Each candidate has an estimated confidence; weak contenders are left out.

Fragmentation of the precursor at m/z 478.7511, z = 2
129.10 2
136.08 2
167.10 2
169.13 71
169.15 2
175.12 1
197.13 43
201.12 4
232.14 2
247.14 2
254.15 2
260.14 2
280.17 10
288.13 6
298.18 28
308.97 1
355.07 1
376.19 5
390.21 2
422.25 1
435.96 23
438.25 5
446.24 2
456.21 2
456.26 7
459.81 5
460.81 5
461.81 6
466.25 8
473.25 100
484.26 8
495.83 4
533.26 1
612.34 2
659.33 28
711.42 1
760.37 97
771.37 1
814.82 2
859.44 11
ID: PVTWPGSGR, 99%
Mods: none | Chemical formula: C43H65N13O12 | Calculated mass: 955.4876 Da | Matched intensity: 85% | Bond coverage: 7 of 8 | Protein match: Protein FAM163A (FAM163A, Q96GL9) | Residues: 146-154 | Measured neutral mass: 955.488 Da | Order not fixed by the main ion series: G6-S7
Fragment annotation: 473.25: y5 | 760.37: y7 | 169.13: a2 | 197.13: b2 | 659.33: y6 | 298.18: b3 | 859.44: y8 | 280.17: b3-H2O | 466.25: b4-H2O | 484.26: b4 | 456.26: a4 | 288.13: internal-TW | 376.19: y4 | 201.12: internal-VT | 260.14: internal-TW-CO | 232.14: y2 | 175.12: y1

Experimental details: The sample was sourced from Homo sapiens. Fragmentation method: HCD.